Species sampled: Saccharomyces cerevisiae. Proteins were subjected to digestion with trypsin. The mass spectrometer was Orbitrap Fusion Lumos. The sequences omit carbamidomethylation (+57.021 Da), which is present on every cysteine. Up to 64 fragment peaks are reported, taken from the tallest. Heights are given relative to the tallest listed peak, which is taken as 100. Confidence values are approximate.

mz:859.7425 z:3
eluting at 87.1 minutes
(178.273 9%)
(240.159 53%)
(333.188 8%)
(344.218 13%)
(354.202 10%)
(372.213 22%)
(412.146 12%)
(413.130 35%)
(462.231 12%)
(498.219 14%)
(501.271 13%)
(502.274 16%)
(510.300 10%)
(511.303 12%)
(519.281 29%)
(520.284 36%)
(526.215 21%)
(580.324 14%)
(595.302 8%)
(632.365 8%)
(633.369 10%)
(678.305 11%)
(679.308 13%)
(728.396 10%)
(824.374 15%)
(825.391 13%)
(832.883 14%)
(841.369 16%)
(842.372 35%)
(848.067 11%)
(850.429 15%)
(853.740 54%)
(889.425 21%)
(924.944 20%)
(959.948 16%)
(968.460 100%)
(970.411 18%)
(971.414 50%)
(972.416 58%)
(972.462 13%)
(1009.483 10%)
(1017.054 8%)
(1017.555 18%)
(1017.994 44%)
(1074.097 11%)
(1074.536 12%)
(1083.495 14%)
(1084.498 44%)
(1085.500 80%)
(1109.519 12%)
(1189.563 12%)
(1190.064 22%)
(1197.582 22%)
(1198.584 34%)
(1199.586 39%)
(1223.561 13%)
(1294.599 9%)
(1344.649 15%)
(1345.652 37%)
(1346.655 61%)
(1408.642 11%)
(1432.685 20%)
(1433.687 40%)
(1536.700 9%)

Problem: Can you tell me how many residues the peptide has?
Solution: It contains 22 residues.

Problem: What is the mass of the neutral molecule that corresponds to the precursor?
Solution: 2576.206 Da, where the mass equals 3 times (m/z − 1.00728).

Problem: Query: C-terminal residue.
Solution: The residue is arginine (R).

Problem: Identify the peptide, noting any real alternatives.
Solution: QADDLVSAIQQNANHFTELFCR, 0.99

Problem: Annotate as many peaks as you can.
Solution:
595.302 → y4
825.391 → y6
972.462 → y7
1109.519 → y8
1223.561 → y9
1294.599 → y10
1408.642 → y11
1536.700 → y12
832.883 → y13^2
889.425 → y14^2
924.944 → y15^2
968.460 → y16^2
1017.994 → y17^2
1074.536 → y18^2
1189.563 → y20^2
824.374 → y13-17^2
959.948 → y16-17^2
1009.483 → y17-17^2
412.146 → b4-18
413.130 → b4-17
526.215 → b5-17
853.740 → prec-18^3
1190.064 → y20^2 isotope

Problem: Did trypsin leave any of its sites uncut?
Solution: There are none.

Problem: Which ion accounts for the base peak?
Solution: That peak, m/z 968.460, is y16^2: the last 16 residues (SAIQQNANHFTELFCR), charge 2+.

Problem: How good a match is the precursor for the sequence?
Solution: Computed m/z 859.7432, giving -0.8 ppm error.